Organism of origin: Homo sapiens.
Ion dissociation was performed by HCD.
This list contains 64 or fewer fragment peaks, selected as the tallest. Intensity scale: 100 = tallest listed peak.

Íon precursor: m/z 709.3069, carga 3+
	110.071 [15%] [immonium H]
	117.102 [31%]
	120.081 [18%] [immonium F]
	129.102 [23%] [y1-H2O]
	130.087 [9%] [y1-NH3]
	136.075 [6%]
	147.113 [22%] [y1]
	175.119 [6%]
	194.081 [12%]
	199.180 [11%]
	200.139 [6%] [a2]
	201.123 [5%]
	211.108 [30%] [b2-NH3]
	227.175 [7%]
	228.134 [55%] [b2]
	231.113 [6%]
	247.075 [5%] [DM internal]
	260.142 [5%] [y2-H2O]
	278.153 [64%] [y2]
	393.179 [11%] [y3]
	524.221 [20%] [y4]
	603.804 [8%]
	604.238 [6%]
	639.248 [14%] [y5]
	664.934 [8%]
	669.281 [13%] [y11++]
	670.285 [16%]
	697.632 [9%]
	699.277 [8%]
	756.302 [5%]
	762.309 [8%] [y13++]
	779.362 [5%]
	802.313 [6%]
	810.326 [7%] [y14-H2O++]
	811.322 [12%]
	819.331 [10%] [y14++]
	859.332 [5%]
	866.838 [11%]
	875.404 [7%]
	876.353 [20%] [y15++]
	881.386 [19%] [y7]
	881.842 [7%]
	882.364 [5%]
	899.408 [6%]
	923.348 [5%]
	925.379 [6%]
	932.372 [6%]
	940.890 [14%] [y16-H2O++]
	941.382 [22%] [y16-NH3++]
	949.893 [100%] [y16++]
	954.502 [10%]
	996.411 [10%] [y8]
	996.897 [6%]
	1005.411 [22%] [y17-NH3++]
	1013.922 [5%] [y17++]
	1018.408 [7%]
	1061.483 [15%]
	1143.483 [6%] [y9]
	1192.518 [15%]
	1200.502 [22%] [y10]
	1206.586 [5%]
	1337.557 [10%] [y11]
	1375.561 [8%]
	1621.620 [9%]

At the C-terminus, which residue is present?
That is lysine (K).

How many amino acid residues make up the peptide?
Residues: 18.

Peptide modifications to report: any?
Modifications to report: none.

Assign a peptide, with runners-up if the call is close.
  VQFNNGEHGFDNKDMDMK, secure

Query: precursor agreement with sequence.
Error -0.2 ppm vs. calculated m/z 709.3071.

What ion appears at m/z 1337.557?
m/z 1337.557 is identified as y11, representing the last 11 residues (HGFDNKDMDMK), charge 1+.

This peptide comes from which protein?
Ectonucleotide pyrophosphatase/phosphodiesterase family member 7 (ENPP7, Q6UWV6), residues 346 to 363.